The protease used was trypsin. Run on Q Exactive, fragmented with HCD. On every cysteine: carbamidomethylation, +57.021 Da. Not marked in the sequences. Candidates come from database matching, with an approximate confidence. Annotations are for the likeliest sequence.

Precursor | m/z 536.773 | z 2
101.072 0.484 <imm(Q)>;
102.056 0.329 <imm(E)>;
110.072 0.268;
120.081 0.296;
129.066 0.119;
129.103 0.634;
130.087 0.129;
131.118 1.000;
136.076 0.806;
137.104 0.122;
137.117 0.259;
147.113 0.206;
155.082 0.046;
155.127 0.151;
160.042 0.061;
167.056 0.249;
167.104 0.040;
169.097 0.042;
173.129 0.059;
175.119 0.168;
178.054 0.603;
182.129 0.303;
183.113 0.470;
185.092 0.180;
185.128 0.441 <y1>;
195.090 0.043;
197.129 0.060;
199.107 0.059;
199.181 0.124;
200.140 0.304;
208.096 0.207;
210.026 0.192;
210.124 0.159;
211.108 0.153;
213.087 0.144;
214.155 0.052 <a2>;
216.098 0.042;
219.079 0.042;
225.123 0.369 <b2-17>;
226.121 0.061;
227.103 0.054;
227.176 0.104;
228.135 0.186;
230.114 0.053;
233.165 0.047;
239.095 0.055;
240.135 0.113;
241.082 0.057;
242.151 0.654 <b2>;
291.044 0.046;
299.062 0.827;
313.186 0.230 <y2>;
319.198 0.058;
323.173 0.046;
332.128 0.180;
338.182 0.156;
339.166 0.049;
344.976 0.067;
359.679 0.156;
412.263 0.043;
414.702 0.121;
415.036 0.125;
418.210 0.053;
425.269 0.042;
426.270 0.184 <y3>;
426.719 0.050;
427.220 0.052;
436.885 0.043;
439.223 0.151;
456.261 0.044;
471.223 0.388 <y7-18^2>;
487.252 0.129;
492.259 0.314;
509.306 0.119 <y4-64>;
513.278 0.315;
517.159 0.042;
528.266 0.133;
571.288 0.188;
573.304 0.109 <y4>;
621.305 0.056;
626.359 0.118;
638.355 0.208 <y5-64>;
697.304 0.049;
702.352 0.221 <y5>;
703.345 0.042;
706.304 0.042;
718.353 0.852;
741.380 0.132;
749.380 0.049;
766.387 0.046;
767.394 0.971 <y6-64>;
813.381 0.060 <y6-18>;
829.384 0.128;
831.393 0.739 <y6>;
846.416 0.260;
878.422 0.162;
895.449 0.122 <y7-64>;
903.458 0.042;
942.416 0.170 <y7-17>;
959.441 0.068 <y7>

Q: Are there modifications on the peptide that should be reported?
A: Modified: yes (oxidation on M5 and a heavy SILAC label on R8).

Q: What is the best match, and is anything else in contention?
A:
1) LQEEM(+15.99)LQR(+10.01), 99%